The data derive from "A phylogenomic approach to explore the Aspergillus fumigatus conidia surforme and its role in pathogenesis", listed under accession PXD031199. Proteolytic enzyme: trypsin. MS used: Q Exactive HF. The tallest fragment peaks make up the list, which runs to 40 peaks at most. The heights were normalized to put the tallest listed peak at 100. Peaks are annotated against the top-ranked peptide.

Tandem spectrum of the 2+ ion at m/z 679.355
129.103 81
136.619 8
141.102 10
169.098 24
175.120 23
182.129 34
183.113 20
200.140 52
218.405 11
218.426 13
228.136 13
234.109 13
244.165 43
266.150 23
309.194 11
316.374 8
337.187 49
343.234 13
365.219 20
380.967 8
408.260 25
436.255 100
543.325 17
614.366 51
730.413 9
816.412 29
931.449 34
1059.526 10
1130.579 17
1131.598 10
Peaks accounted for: 175.12 [y1 +R], 543.33 [y5], 614.37 [y6 +A], 816.41 [y8 +SD], 931.45 [y9 +D], 1059.53 [y10 +K], 1130.58 [y11 +A], 228.14 [b2 +QV], 200.14 [a2]
Candidate peptides:
#1 QVAKDSDAPIGTR (0.99)
Mods: none
Matched intensity: 32%
Protein match: Glucose repressible protein Grg1, putative (AFUA_5G14210, Q4WW28)
Location: 29-41
Order not shown by the fragments: Q1-V2, S6-D7, P9-T12